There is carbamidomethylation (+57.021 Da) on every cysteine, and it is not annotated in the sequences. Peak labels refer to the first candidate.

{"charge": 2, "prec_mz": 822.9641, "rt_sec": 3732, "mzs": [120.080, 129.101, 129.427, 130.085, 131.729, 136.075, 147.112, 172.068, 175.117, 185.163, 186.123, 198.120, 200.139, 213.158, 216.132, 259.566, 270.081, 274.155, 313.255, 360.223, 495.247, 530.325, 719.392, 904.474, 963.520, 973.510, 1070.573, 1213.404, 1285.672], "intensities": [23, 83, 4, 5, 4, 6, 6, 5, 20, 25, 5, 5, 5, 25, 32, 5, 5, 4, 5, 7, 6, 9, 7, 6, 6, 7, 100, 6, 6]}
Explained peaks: [(175.117, "y1"), (530.325, "y4"), (1070.573, "y10"), (213.158, "b2"), (360.223, "b3"), (185.163, "a2"), (198.120, "internal SK-H2O"), (216.132, "internal SK"), (120.080, "immonium F")]
Potential peptides: {"VLFSKPGVTADELIR": "probable"}
PTMs: none
Elemental formula: C75H125N19O22
Calculated mass: 1643.9247 Da
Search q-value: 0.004
Measured neutral mass: 1643.914 Da
Residues the ladder does not order: V1-L2, S4-K5, P6-D11, E12-I14

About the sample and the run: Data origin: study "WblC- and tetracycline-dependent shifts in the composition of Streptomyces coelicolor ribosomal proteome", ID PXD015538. The specimen is from Streptomyces coelicolor A3(2). Sample conditions: strain: A3(2); material: 70S ribosome fraction; genotype: wblC deletion mutant; treatment: tetracycline; dose: 0.25 µg/ml; time: 2 h. Digestion of the proteins employed trypsin. Note that the data were acquired on Q Exactive with HCD fragmentation.